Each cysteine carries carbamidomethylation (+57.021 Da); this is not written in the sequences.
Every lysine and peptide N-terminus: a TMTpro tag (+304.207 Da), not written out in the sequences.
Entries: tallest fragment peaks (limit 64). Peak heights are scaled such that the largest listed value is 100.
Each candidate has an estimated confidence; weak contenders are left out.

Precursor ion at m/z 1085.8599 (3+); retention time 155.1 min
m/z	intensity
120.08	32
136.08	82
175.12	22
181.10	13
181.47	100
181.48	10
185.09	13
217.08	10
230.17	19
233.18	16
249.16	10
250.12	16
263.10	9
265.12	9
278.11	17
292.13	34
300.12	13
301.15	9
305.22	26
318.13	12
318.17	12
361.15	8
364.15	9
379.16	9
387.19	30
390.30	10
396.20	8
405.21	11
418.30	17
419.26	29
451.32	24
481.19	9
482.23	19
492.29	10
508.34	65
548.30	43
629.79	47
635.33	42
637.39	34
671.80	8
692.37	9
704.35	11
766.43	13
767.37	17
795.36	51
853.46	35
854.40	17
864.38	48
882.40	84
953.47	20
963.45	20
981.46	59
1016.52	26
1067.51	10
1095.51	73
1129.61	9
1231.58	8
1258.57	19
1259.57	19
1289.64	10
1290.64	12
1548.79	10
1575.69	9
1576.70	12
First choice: NESCSVNYTTDFIYQLYSEEGK
Conf.: 99%
Next best: none found
PTMs: only the fixed ones; Formula: C131[13C]14H217N29[15N]4O49S; Calculated mass: 3254.5575 Da; Intensity explained: 72%; Protein: ATP-dependent 6-phosphofructokinase, platelet type (Pfkp, Q9WUA3); Protein positions: 637-658; Protein's organism: Mus musculus; Neutral mass: 3254.558 Da
Labelled peaks: imm F (120.08); imm Y (136.08); internal ES (217.08); internal NY-CO (250.12); internal DF (263.10); internal YT (265.12); internal NY (278.11); internal YQ (292.13); internal TTD-H2O (300.12); internal SVN (301.15); intact tag (305.22); internal TTD (318.13); internal NYT-H2O (361.15); internal TDF (364.15); internal NYT (379.16); internal IYQ (405.21); b1 (419.26); y1 (451.32); internal YTTD (481.19); y2 (508.34); b2 (548.30); b3 (635.33); y3 (637.39); y4 (766.43); a4 (767.37); b4 (795.36); y5 (853.46); a5 (854.40); b5-H2O (864.38); b5 (882.40); a6 (953.47); b6-H2O (963.45); b6 (981.46); y6 (1016.52); a7 (1067.51); b7 (1095.51); y7 (1129.61); b8 (1258.57); b8 isotope (1259.57); b11 (1575.69); b11 isotope (1576.70)

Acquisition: The study's record names Homo sapiens and Mus musculus. Sample details: run type: fraction series; material: hippocampus; tmt channels: wild type and Crbn knockout mice (4 each); fraction: 7. The proteins had been digested by trypsin. Spectra from Orbitrap Eclipse, fragmentation method HCD.